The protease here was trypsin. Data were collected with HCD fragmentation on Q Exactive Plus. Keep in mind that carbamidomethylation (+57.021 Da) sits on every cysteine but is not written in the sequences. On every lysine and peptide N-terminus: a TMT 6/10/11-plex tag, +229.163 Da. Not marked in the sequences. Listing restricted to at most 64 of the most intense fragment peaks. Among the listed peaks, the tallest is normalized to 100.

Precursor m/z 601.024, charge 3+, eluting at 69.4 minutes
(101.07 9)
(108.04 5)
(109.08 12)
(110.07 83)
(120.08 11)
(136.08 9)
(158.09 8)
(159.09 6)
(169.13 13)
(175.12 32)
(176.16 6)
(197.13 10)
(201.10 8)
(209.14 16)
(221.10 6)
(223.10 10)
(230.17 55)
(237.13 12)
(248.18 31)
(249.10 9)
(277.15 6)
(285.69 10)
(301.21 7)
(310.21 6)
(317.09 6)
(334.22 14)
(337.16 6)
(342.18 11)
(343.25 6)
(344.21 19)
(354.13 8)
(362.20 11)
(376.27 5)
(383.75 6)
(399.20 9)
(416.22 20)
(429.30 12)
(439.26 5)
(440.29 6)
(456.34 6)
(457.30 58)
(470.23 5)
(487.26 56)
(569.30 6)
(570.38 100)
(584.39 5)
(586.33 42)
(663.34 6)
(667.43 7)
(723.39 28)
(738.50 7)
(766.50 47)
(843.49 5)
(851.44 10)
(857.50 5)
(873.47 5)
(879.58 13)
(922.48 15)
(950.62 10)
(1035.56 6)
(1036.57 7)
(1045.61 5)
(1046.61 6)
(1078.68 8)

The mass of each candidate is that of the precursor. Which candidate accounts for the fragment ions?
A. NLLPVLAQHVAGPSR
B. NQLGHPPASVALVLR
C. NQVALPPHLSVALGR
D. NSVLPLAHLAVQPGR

A

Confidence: very strong
Identified fragments: b3 = 570.38, immonium H = 110.07, b2 = 457.30, y5 = 487.26, whole tag = 230.17, b5 = 766.50, y6 = 586.33, y1 = 175.12, y7 = 723.39, y4 = 416.22, b1 = 344.21, internal-HV-CO = 209.14, y9 = 922.48, b6 = 879.58, internal-PV-CO = 169.13, a2 = 429.30, internal-HV = 237.13, y7^2 = 362.20, y3-NH3 = 342.18, y8 = 851.44, b7 = 950.62, internal-PV = 197.13, immonium Q = 101.07, y4-NH3 = 399.20, b8 = 1078.68, y1-NH3 = 158.09, a5 = 738.50, b4 = 667.43, y10 13C = 1036.57, internal-LPV = 310.21, internal-AQH = 337.16, y6-NH3 = 569.30, y10 = 1035.56, y5-NH3 = 470.23